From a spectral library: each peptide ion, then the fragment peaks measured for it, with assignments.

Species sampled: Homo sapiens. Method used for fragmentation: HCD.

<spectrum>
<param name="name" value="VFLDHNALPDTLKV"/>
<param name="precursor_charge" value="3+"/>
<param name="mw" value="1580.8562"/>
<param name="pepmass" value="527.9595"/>
<peak_mz>110.071 118.086 120.081 129.102 147.113 156.076 159.091 170.093 185.092 186.087 187.144 213.087 215.139 219.149 221.129 229.118 229.155 233.165 242.186 246.181 247.144 252.109 253.093 260.140 270.109 286.139 296.124 299.174 312.156 314.134 323.146 355.198 356.172 359.265 366.177 367.136 381.213 383.192 384.167 399.223 409.208 427.219 436.229 438.173 442.303 460.313 480.220 485.250 497.246 507.267 513.246 523.263 533.247 537.302 551.257 555.313 568.281 573.325 575.339 584.320 612.314 627.289 636.343 647.309 650.324 654.336 655.389 664.341 668.365 670.331 672.393 681.293 684.310 698.326 726.358 769.399 779.383 780.367 783.417 785.478 794.388 797.395 811.410 840.417 856.511 862.440 876.421 882.484 910.480 959.457 970.559 977.469 1023.490 1073.547 1090.550 1106.537 1124.541 1219.617 1237.613 1238.632</peak_mz>
<i>97 41 694 1000 25 16 95 14 12 12 33 118 12 700 12 17 50 36 102 404 250 53 44 13 19 15 130 14 13 351 44 11 48 43 66 38 51 43 29 106 102 164 91 61 14 134 73 21 18 155 26 31 22 16 261 156 16 55 90 19 39 45 26 13 26 217 14 149 12 23 678 11 25 174 141 62 26 18 31 56 14 519 172 44 41 20 13 25 86 36 60 29 14 13 29 17 25 14 22 15</i>
<annotation>"imm H" "y1" "imm F" "" "" "" "" "" "internal PD-28" "internal NA" "internal TL-28" "internal PD" "internal TL" "a2" "" "internal LD" "y2-17" "" "internal LK" "y2" "b2" "internal HN" "internal DH" "" "" "" "internal PDT-18" "internal NAL" "" "internal PDT" "internal HNA" "" "" "y3" "internal LDH" "internal DHN" "" "" "" "" "" "internal LPDT" "" "internal DHNA" "y4-18" "y4" "internal LDHN" "" "" "" "internal FLDH" "" "" "" "" "internal PDTLK" "" "" "y5" "a5" "b5" "" "" "" "" "" "" "" "y12^2+" "" "y6" "" "" "" "b6" "a7" "b7-18" "b7-17" "" "y7" "" "b7" "" "" "y8" "" "" "a8" "b8" "" "y9" "" "" "" "" "" "" "" "" ""</annotation>
</spectrum>
Match confidence: secure

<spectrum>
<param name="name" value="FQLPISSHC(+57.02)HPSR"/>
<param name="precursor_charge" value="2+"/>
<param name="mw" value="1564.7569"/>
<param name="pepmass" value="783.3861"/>
<peak_mz>101.071 110.071 120.081 129.065 129.102 130.065 130.086 136.076 147.112 159.091 165.102 167.080 169.097 175.119 183.149 185.165 186.088 186.123 197.127 201.122 211.143 213.159 214.118 214.157 216.134 226.118 226.155 242.080 242.148 244.165 248.139 259.107 276.134 293.152 298.098 298.175 299.207 313.188 324.228 326.242 327.202 357.248 359.202 371.206 373.189 389.217 390.215 397.176 398.275 409.240 426.270 440.285 456.316 472.217 484.210 486.269 494.267 496.261 511.359 522.331 534.777 539.355 540.289 540.752 569.400 571.267 580.275 585.294 589.279 590.838 596.838 636.813 645.822 646.815 656.293 682.300 701.331 709.853 730.871 731.357 767.462 774.389 791.357 793.349 795.441 819.350 880.381 903.433 949.415 967.416 1021.457 1063.470 1080.492 1159.533 1160.545 1161.522 1177.549 1178.287 1207.555 1290.634</peak_mz>
<i>16 47 491 15 184 34 11 42 51 97 302 12 16 128 146 19 11 88 15 12 100 65 228 14 31 12 52 16 16 251 32 175 1000 32 13 39 16 11 15 29 572 124 224 11 16 98 15 11 38 15 897 40 58 11 106 16 12 115 12 28 11 137 78 50 13 11 34 35 519 16 29 30 170 16 111 32 12 11 18 11 13 11 16 100 107 44 113 14 13 248 17 16 72 32 56 32 716 15 30 142</i>
<annotation>"imm Q" "imm H" "imm F" "" "" "" "" "" "" "" "" "" "" "y1" "internal LP-28" "" "" "" "" "internal IS" "internal LP" "" "" "" "" "" "" "" "internal QL" "" "a2" "b2-17" "b2" "" "internal HC(+57.02)" "internal PIS" "" "" "internal LPI" "" "" "" "y3" "b3-18" "" "b3" "" "y6^2+" "" "" "" "" "" "" "y8^2+" "b4" "" "y4" "" "" "" "" "" "y9^2+" "" "" "y10-18^2+" "" "y10^2+" "" "" "y11-18^2+" "y11^2+" "" "y5" "internal PISSHC(+57.02)" "y12-17^2+" "y12^2+" "" "" "" "" "" "y6" "" "" "y7" "" "" "y8" "" "y9-17" "y9" "y10-18" "" "" "y10" "" "b10" "y11"</annotation>
</spectrum>
Match confidence: secure